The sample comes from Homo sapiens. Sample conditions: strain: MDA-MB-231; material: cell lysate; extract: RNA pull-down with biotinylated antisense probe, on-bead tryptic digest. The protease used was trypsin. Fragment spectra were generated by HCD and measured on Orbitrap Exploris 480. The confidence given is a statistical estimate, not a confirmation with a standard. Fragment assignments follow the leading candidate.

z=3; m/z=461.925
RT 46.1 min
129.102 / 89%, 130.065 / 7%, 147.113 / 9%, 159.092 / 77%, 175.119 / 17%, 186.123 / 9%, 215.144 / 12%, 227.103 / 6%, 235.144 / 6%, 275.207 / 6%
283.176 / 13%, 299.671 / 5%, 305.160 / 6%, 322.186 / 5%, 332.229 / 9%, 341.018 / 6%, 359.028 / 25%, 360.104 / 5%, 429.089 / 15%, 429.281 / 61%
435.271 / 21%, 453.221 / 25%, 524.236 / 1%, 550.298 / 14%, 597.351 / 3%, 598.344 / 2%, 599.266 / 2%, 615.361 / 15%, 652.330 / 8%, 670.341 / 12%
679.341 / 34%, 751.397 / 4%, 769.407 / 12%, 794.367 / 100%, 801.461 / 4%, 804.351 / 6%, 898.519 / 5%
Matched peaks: y1-H2O = 129.10, immonium W = 159.09, y4 = 429.28, y5 = 615.36, internal-PGK = 283.18, b7 = 769.41, y4++ = 215.14, b6 = 670.34, y3 = 332.23, y1 = 147.11, b6-H2O = 652.33, y2 = 275.21, y8 = 898.52, y5-NH3++ = 299.67, b7-H2O = 751.40, y7 = 801.46
What it could be: {"VKEEPSVWPGKK": "99%"}
PTMs: none | Molecular formula: C64H102N16O18 | Share of listed intensity explained: 52% | Cleavages seen: 8 of 11 | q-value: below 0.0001 | Precursor neutral mass: 1382.753 Da | Order not fixed by the main ion series: V1-E4